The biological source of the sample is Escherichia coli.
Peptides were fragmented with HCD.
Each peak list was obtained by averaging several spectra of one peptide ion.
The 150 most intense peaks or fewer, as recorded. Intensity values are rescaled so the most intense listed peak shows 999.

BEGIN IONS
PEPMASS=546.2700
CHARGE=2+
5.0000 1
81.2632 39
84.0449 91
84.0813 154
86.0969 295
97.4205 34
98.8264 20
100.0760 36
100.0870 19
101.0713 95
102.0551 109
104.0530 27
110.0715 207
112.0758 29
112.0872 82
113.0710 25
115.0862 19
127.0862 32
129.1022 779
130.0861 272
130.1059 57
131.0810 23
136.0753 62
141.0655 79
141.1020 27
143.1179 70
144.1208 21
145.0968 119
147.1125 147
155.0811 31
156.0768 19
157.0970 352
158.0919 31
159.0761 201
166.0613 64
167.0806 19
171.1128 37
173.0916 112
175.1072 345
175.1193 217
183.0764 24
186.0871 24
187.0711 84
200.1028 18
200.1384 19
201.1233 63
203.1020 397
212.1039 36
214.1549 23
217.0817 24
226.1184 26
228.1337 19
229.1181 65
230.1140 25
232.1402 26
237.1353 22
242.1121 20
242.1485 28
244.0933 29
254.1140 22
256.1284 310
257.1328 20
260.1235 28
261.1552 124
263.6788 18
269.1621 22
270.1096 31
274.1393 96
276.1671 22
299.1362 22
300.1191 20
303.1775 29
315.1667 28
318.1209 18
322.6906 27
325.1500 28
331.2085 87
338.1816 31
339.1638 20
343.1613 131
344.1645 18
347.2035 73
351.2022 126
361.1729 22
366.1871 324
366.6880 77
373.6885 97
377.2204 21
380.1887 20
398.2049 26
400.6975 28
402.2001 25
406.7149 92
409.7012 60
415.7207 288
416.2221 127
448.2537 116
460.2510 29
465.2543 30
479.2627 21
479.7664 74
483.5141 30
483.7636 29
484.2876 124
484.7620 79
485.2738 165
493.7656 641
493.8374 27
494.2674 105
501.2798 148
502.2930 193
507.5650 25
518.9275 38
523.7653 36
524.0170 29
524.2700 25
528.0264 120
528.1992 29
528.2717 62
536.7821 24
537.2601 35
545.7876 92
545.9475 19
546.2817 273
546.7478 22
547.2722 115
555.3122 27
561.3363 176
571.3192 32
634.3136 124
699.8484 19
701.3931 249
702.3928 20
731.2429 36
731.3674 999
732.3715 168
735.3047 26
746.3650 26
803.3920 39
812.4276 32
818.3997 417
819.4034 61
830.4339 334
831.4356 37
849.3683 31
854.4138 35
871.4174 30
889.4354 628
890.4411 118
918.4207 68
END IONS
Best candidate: TTASPSSEVGR
Estimated probability: 0.99
Elemental formula: C43H74N14O19 | Calculated mass: 1090.5255 Da | Protein's organism: Escherichia coli
Annotated peaks:
ion	m/z
y1	175.1193
y2	232.1402
y3	331.2085
y4	460.2510
y6	634.3136
y7	731.3674
y7^2	366.1871
y8	818.3997
y8^2	409.7012
y9	889.4354
b2	203.1020
b3	274.1393
b4	361.1729
y1-NH3	158.0919
y8-H2O^2	400.6975
y9-H2O	871.4174
b3-H2O	256.1284
b4-H2O	343.1613
a2	175.1072
p-H2O^2	537.2601
internal TAS-H2O	242.1121
internal TAS	260.1235
E-H2O immonium	84.0449
E immonium	102.0551
R-NH3 immonium	112.0872
b3-H2O 13C	257.1328
b4-H2O 13C	344.1645
y7^2 13C	366.6880
y7 13C	732.3715
y8 13C	819.4034
y9 13C	890.4411